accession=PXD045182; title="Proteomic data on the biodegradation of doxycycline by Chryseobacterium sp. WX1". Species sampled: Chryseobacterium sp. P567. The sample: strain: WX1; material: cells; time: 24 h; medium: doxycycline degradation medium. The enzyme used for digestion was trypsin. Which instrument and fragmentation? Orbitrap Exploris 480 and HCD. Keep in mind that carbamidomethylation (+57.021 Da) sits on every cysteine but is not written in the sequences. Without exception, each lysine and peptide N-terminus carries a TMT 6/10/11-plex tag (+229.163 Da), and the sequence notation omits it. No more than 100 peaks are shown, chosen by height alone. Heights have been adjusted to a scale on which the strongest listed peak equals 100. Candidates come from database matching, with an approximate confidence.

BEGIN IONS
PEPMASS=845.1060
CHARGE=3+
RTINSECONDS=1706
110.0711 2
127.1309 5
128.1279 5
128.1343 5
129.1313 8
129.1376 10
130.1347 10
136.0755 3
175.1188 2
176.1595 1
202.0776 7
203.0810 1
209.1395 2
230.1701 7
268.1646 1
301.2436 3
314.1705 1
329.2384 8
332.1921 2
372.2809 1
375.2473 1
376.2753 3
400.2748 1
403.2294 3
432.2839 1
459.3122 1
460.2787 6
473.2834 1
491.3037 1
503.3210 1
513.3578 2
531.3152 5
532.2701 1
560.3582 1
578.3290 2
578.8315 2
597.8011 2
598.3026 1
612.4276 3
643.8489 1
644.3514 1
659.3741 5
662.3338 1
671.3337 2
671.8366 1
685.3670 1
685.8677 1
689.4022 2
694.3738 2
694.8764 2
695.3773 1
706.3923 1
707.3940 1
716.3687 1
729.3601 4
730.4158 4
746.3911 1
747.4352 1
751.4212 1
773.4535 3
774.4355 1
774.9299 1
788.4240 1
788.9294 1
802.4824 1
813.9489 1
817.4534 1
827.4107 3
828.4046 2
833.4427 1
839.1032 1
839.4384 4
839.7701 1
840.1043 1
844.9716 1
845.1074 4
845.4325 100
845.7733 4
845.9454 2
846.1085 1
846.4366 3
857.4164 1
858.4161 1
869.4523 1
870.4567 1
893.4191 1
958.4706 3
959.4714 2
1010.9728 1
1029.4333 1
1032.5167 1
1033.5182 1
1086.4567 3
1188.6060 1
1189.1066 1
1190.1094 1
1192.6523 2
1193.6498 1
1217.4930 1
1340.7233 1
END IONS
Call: GLIVHAAADDFHTQPTGNAGGRV
Certainty: 0.65
Other candidates: something unlisted (0.35)
Assignments: 597.8011 = y12++; 671.3337 = y13++; 1010.9728 = y20++; 400.2748 = b2; 513.3578 = b3; 612.4276 = b4; 375.2473 = b5++; 1192.6523 = b10; 662.3338 = y13-H2O++; 372.2809 = a2; 839.1032 = precursor-H2O+++; 839.4384 = precursor-NH3+++; 845.1074 = precursor+++; 110.0711 = imm(H); 230.1701 = intact tag; 127.1309 = reporter; 128.1279 = reporter; 128.1343 = reporter; 129.1313 = reporter; 129.1376 = reporter; 130.1347 = reporter; 598.3026 = y12++ M+1; 671.8366 = y13++ M+1; 839.7701 = precursor-NH3+++ M+1; 840.1043 = precursor-NH3+++ M+2; 1193.6498 = b10 M+1